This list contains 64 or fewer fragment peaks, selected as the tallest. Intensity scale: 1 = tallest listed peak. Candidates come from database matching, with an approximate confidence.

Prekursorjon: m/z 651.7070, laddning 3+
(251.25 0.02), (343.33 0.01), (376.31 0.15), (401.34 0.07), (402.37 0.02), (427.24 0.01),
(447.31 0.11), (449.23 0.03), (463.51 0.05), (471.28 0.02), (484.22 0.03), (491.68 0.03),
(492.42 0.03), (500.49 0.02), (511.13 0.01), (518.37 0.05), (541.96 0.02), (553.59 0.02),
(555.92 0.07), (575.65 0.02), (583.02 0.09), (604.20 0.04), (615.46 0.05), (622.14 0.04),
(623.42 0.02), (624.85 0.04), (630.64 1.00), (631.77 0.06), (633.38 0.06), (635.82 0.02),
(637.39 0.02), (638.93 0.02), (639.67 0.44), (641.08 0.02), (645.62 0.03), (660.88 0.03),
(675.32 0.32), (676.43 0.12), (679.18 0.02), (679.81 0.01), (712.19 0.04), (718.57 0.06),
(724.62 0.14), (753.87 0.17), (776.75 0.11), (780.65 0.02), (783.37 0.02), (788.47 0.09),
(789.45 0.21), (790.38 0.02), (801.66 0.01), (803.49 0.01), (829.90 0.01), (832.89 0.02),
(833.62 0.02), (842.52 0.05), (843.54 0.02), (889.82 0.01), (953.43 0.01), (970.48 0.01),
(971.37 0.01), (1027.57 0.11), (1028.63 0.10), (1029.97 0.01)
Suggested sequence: (tmt)-LQPGVPEAEGLDAAK(tmt) [0.90]
Modifications: a TMT 6/10/11-plex tag on the N-terminus and a TMT 6/10/11-plex tag on K15
Elemental formula: C81[13C]8H147N19[15N]2O27
Theoretical neutral mass: 1952.0984 Da
Precursor error: +0.4 ppm
Explained intensity: 22%
Cleavages seen: 6 of 14
Protein match: Transport protein particle (TRAPP) component (PAPYR_4871, A0ABQ8UJB8)
Fragment assignments:
376.31 → y1
447.31 → y2
471.28 → b2
518.37 → y3
633.38 → y4
660.88 → b11++
718.57 → b12++
724.62 → b5
753.87 → b13++
789.45 → b14++

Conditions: Material from Paratrimastix pyriformis was analysed. The study maps the subcellular proteome of the free-living anaerobic flagellate Paratrimastix pyriformis, which has reduced mitochondria, using LOPIT. Differential centrifugation fractions were TMT-labelled, pooled into one multiplex and split into high-pH reversed-phase fractions, to assign proteins to organelles including those of one-carbon folate metabolism. Conditions of this sample: material: cells; tmt channels: differential centrifugation subcellular fractions (LOPIT). Enzyme used for proteolysis: trypsin. Spectra from Orbitrap Fusion, fragmentation method CID. Fragment m/z values are accurate only to about 0.5.